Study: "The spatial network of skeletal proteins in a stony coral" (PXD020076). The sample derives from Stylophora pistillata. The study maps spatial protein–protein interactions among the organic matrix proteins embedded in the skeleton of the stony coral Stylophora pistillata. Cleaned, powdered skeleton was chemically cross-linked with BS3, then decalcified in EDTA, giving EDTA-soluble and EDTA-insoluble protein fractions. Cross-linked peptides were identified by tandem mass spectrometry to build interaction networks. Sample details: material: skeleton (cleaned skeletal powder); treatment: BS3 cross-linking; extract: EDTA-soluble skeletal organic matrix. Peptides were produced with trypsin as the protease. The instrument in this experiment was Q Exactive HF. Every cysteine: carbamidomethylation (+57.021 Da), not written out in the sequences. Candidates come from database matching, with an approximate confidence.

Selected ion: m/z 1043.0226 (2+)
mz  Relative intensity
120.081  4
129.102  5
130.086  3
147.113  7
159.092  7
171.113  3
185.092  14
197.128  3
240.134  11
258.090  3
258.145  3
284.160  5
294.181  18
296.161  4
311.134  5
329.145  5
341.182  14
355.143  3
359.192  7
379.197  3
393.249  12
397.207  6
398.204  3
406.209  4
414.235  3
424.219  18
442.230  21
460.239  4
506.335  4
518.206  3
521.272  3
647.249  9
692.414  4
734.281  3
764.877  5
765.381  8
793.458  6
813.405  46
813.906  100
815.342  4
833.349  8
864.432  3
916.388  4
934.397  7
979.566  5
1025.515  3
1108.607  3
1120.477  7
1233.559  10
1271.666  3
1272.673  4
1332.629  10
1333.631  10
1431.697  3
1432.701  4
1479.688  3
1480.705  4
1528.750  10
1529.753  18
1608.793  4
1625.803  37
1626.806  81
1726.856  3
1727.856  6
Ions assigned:
147.113	y1 +K
294.181	y2 +F
393.249	y3 +V
506.335	y4 +I
692.414	y5 +W
793.458	y6 +T
979.566	y8 +SV
1108.607	y9 +E
1271.666	y10 +Y
1431.697	y11 +C
1528.750	y12 +P
764.877	y12^2
1625.803	y13 +P
813.405	y13^2
1726.856	y14 +T
258.145	b3 +GSL
359.192	b4 +T
460.239	b5 +T
129.102	y1-18
130.086	y1-17
240.134	b3-18
341.182	b4-18
442.230	b5-18
296.161	internal TPP
355.143	internal PPC
397.207	internal TTPP
518.206	internal PPCY
647.249	internal PPCYE
734.281	internal PPCYES
120.081	immonium F
159.092	immonium W
765.381	y12^2 M+1
1272.673	y10 M+1
1432.701	y11 M+1
1529.753	y12 M+1
Proposed peptide: GSLTTPPCYESVTWIVFK
Match probability: 99%
Not ruled out: none
Monoisotopic mass: 2084.0289 Da
Intensity explained: 48%
Cleavages seen: 14 of 17
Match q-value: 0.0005
Precursor neutral mass: 2084.031 Da